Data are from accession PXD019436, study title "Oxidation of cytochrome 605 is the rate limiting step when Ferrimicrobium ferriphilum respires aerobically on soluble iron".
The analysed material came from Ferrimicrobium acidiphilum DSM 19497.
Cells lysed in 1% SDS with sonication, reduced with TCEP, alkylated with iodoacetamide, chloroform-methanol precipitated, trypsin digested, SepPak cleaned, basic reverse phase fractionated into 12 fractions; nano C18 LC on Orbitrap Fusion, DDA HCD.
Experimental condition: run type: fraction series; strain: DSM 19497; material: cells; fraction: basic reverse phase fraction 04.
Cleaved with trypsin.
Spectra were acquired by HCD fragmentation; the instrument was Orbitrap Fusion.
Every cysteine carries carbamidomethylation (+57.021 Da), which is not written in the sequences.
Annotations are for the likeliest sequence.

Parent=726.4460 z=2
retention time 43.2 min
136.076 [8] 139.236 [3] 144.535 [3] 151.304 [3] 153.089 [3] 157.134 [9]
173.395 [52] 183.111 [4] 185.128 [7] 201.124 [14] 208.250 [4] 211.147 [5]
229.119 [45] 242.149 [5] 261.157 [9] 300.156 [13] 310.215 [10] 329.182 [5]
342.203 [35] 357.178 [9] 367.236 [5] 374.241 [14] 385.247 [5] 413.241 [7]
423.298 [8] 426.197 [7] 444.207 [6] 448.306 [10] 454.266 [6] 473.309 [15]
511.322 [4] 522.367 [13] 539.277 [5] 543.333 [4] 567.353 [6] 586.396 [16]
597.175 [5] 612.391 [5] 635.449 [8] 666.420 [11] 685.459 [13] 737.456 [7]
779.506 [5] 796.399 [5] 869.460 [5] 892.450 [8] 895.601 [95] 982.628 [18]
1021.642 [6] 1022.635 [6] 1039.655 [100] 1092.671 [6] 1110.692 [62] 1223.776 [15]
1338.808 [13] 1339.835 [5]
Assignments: 157.134 = internal LA-CO | 185.128 = internal LA | 201.124 = a2+ | 211.147 = internal PI | 229.119 = b2+ | 242.149 = internal LAG | 261.157 = y2+ | 300.156 = internal DLA | 310.215 = internal PIV | 329.182 = internal LAGS | 342.203 = b3+ | 357.178 = internal DLAG | 374.241 = y3+ | 385.247 = a4+ | 413.241 = b4+ | 423.298 = internal PIVL | 448.306 = y8++ | 473.309 = y4+ | 511.322 = y10-H2O++ | 522.367 = internal PIVLV | 586.396 = y5+ | 612.391 = y12++ | 635.449 = internal PIVLVL | 685.459 = y6+ | 895.601 = y8+ | 982.628 = y9+ | 1021.642 = y10-H2O+ | 1022.635 = y10-NH3+ | 1039.655 = y10+ | 1092.671 = y11-H2O+ | 1110.692 = y11+ | 1223.776 = y12+ | 1338.808 = y13+
Call: IDLAGSPIVLVLNK (confidence 99%)
Calculated monoisotopic mass: 1450.8759 Da
Error: +1.1 ppm
Intensity explained: 78%
Backbone bonds with an ion: 11 of 13
Source protein: GTPase Der (der, A0A0D8FRW3)
Position in protein: 309-322
Order taken from the database: P7-I8, N13-K14